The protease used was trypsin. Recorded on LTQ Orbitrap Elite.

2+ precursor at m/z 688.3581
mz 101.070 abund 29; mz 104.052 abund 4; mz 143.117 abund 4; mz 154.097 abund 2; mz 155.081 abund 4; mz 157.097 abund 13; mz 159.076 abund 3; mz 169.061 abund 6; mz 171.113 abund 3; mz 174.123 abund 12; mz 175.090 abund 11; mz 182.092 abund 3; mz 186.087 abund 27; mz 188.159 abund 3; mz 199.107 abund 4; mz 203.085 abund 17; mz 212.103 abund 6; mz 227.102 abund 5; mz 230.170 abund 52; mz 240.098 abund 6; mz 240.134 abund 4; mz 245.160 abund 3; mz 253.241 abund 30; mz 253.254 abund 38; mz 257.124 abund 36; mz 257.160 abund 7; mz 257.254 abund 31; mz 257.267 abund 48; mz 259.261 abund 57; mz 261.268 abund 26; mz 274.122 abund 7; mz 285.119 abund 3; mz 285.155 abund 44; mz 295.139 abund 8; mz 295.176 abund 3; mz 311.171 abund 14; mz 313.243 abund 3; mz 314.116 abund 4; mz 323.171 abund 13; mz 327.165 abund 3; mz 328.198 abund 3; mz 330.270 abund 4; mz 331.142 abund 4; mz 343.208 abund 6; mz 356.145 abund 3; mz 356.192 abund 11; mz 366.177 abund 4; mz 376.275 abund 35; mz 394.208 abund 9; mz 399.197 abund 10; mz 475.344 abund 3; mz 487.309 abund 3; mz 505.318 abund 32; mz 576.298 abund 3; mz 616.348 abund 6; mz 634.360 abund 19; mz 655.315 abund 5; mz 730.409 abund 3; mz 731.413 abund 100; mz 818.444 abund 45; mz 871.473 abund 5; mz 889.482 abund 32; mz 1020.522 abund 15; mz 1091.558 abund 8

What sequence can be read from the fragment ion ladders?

The precursor, m/z 688.3581 with charge state 2+, has neutral mass 1374.702 Da.

y ladder (C-terminus first), start = water + proton (19.018):
y1 376.275: +357.257 = K(+229.16)
y2 505.318: +129.043 = E
y3 634.360: +129.042 = E
y4 731.413: +97.053 = P
y5 818.444: +87.031 = S
y6 889.482: +71.038 = A
y7 1020.522: +131.040 = M
y8 1091.558: +71.036 = A
MH+ exceeds the last y ion by 284.15, corresponding to a gap that could be Q + R

Reading the b ions from the N-terminus, with a proton (1.007) as the start:
b 157.097: +156.090 = a gap that could be R, or G + V
b 285.155: +128.058 = Q
b 356.192: +71.037 = A

That gives [gap 156.090]QAMASPEEK[+229.1629]; these steps do not settle the rest.

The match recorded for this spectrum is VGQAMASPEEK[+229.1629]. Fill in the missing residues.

156.090: VG, 156.090 by calculation
Its calculated mass is 1374.702 Da, and the precursor gives 1374.702.

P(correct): 99%
Assignments:
| m/z | ion |
|---|---|
| 731.413 | y4 |
| 230.170 | tag ion |
| 818.444 | y5 |
| 285.155 | b3 |
| 257.124 | GQA internal |
| 376.275 | y1 |
| 505.318 | y2 |
| 889.482 | y6 |
| 101.070 | immonium Q |
| 634.360 | y3 |
| 1020.522 | y7 |
| 157.097 | b2 |
| 356.192 | b4 |
| 1091.558 | y8 |
| 257.160 | a3 |
| 274.122 | AMA internal |
| 616.348 | y3-H2O |
| 871.473 | y6-H2O |
| 104.052 | immonium M |
| 331.142 | QAM internal |
| 356.145 | PEE internal |
| 328.198 | a4 |
| 487.309 | y2-H2O |